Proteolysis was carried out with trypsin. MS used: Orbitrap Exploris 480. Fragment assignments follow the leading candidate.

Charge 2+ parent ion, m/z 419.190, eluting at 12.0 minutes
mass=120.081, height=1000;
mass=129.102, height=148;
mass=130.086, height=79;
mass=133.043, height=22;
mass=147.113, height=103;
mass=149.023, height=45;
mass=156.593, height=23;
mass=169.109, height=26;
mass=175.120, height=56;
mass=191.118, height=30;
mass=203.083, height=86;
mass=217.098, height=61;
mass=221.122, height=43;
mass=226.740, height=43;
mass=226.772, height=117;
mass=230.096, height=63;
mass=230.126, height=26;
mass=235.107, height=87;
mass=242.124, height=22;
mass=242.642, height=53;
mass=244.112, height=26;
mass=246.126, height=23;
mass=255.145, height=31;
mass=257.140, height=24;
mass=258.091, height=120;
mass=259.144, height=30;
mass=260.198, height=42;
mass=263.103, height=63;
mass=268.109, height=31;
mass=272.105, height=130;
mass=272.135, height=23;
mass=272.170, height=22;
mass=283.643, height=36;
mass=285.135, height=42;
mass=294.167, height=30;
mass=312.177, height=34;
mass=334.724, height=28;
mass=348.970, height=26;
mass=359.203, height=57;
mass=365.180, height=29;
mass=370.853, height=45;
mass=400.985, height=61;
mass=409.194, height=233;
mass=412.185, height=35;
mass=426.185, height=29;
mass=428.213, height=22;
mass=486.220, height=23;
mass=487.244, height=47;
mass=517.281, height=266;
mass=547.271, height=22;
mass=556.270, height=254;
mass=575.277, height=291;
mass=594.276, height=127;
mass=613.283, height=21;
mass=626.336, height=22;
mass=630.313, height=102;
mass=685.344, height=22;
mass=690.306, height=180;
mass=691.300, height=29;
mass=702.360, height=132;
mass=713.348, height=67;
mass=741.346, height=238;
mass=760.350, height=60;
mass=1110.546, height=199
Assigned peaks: Imm-F at 120.08; y_1 at 175.12; a_2 at 235.11; y_2-NH3 at 255.15; b_2 at 263.10; y_2 at 272.17; y_3 at 359.20; y_5 at 575.28; y_6 at 690.31
Possible identities:
1) FDSESPR - 0.95
Modified residues: none
Elemental formula: C35H52N10O14
Explained intensity: 32%
Backbone bonds with an ion: 5 of 6
Specificity: one end was not made by the enzyme
Residues the ladder does not order: S3-E4